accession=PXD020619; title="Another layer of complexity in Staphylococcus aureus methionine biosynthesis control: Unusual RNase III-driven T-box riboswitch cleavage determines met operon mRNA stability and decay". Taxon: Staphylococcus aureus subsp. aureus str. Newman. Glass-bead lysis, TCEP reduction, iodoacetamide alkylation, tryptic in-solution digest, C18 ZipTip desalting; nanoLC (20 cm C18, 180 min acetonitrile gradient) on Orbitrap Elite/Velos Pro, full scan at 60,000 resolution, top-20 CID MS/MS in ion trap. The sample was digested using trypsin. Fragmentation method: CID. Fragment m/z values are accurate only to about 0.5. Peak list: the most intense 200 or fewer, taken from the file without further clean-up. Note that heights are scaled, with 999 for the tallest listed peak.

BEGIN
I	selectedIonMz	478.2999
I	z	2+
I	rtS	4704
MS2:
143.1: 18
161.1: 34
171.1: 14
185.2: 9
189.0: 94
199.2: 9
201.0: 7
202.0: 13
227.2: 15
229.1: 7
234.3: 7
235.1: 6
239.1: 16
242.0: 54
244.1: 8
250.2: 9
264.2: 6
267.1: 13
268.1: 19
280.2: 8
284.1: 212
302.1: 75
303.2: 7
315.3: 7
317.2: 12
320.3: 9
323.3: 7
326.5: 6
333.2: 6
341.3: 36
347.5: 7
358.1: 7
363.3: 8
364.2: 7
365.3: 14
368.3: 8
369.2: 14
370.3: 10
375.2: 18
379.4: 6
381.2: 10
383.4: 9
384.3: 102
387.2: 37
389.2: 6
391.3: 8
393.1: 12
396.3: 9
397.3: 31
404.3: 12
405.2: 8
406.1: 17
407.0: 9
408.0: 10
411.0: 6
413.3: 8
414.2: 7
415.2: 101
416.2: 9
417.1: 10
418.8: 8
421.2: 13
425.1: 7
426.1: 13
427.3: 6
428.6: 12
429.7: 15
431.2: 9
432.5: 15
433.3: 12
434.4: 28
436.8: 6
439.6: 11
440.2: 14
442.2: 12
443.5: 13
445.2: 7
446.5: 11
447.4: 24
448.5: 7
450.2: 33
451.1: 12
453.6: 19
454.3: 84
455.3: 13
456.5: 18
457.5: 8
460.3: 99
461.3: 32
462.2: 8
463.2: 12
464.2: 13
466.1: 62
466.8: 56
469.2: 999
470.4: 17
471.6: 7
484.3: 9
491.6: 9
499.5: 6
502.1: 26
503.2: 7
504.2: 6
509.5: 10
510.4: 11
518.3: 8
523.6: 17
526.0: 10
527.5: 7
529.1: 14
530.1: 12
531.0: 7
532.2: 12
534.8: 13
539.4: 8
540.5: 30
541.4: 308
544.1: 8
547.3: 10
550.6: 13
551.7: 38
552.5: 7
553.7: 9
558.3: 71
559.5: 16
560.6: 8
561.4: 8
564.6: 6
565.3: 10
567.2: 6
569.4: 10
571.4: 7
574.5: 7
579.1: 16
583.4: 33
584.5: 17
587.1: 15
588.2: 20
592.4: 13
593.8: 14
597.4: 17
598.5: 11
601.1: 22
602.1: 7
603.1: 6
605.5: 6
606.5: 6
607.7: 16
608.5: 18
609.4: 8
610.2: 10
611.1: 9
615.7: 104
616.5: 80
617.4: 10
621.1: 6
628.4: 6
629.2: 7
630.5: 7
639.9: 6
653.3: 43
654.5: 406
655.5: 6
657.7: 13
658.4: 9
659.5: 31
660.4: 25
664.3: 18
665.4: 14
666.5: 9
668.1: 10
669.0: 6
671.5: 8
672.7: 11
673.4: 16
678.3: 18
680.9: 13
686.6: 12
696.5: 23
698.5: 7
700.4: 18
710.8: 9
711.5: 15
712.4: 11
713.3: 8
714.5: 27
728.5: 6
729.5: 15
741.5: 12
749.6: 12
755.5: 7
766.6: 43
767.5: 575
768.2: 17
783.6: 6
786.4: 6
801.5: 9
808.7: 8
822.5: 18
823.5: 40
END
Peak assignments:
y3: 341.3
y4: 454.3
y5: 541.4
y6: 654.5
y7: 767.5
y7(2+): 384.3
b2: 189.0
b3: 302.1
b4: 415.2
b7: 714.5
b3-H2O: 284.1
b4-H2O: 397.3
b7-H2O: 696.5
a2: 161.1
a4: 387.2
precursor-H2O(2+): 469.2
b4 iso1: 416.2
y4 iso1: 455.3
y6 iso1: 655.5
Putative peptide: STLLSIVSK[+8.0142], probability 0.99
Bonds covered: 6 of 8
From protein: GTPase Obg (obg, A6QHI6)
Protein's organism: Staphylococcus aureus
Neutral mass: 954.585 Da
Stretches of unproven order: S1-T2, S8-K9